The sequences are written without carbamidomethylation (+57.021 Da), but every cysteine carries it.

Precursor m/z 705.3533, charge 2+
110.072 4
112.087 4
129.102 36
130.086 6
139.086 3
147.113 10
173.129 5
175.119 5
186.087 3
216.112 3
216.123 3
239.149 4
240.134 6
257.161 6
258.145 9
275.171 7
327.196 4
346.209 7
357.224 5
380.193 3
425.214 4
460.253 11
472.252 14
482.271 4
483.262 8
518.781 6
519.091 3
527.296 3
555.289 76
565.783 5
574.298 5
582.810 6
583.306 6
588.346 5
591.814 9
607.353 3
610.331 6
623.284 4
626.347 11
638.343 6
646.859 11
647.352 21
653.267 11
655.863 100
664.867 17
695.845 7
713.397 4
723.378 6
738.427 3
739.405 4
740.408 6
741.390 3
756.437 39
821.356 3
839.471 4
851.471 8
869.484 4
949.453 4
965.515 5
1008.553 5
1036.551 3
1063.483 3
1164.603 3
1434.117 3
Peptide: unassigned

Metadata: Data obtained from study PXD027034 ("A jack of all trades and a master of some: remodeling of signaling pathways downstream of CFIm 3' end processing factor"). The material is from Homo sapiens. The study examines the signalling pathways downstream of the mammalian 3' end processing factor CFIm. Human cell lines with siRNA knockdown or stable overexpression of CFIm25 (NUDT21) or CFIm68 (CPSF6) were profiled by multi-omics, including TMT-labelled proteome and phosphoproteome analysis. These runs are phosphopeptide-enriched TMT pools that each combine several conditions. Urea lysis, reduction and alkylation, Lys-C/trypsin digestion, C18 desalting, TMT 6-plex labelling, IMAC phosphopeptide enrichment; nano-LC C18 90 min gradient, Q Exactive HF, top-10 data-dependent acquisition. The instrument used was Q Exactive HF.